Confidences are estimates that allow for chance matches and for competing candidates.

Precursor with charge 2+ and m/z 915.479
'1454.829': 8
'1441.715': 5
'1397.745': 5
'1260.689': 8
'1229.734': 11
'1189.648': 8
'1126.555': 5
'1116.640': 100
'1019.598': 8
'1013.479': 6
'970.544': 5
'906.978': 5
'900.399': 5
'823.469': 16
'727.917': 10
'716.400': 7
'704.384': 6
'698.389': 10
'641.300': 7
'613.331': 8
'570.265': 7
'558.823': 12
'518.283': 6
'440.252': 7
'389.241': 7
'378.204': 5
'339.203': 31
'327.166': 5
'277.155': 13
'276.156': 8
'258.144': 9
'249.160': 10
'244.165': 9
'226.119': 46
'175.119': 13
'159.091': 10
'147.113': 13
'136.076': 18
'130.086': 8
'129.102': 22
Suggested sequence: PSFTHAMQLLSVEIEK
Estimated confidence: firm
Mods: none; Share of listed intensity explained: 28%; Bond coverage: 10 of 15; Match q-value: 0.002; Species: Mus musculus; Neutral mass: 1828.943 Da
Assigned peaks: 147.113 y1, 276.156 y2, 389.241 y3, 518.283 y4, 704.384 y6, 1189.648 y10, 1260.689 y11, 1397.745 y12, 570.265 b5, 641.300 b6, 900.399 b8, 1013.479 b9, 1126.555 b10, 1441.715 b13, 129.102 y1-H2O, 130.086 y1-NH3, 258.144 y2-H2O, 906.978 p-NH3(2+)

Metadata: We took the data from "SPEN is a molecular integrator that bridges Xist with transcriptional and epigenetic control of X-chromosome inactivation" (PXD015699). Taxonomy: Mus musculus. Sample details: material: nuclear extract; extract: GFP-trap immunoprecipitate. Proteolysis: trypsin. How were the spectra acquired? On Q Exactive HF-X, using HCD.